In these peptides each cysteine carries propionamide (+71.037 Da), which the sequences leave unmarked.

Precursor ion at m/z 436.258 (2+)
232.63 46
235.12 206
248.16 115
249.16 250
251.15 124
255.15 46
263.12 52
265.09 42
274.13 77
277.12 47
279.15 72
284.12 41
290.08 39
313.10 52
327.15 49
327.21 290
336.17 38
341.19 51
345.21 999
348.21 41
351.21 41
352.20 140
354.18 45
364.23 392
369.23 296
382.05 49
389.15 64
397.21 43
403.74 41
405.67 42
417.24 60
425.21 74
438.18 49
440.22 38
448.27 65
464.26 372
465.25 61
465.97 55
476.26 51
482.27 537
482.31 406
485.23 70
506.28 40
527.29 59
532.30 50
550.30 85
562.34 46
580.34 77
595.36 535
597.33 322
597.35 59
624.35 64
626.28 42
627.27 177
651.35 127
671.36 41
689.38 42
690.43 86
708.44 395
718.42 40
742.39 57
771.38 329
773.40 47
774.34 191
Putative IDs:
1. YLIHPTK | secure
Mods: none; Formula: C42H66N10O10; Intensity explained: 54%; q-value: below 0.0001; Protein: Hyaluronan and proteoglycan link protein 1 (HAPLN1, P10915); Species: Homo sapiens; Residues the ladder does not order: T6-K7
What each peak is:
232.63 46 y4-H2O++
235.12 206 int(HP)
248.16 115 y2
249.16 250 a2
251.15 124 int(IH)
255.15 46 b4-H2O++
263.12 52 ?
265.09 42 ?
274.13 77 ?
277.12 47 ?
279.15 72 ?
284.12 41 ?
290.08 39 ?
313.10 52 ?
327.15 49 ?
327.21 290 y3-H2O
336.17 38 int(HPT)
341.19 51 ?
345.21 999 y3
348.21 41 int(IHP)
351.21 41 ?
352.20 140 ?
354.18 45 ?
364.23 392 int(LIH)
369.23 296 ?
382.05 49 ?
389.15 64 ?
397.21 43 ?
403.74 41 ?
405.67 42 ?
417.24 60 ?
425.21 74 ?
438.18 49 ?
440.22 38 ?
448.27 65 ?
464.26 372 y4-H2O
465.25 61 ?
465.97 55 ?
476.26 51 ?
482.27 537 y4
482.31 406 ?
485.23 70 ?
506.28 40 ?
527.29 59 b4
532.30 50 ?
550.30 85 ?
562.34 46 ?
580.34 77 ?
595.36 535 y5
597.33 322 ?
597.35 59 ?
624.35 64 b5
626.28 42 ?
627.27 177 ?
651.35 127 ?
671.36 41 ?
689.38 42 ?
690.43 86 y6-H2O
708.44 395 y6
718.42 40 ?
742.39 57 ?
771.38 329 ?
773.40 47 ?
774.34 191 ?

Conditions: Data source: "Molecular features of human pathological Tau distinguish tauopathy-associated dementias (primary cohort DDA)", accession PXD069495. The sample derives from Homo sapiens. Recorded for this sample: material: cerebral cortex; clinical group: chronic traumatic encephalopathy; extract: sarkosyl-insoluble fraction. The protein sample was treated with trypsin for digestion. Acquisition instrument: timsTOF Pro.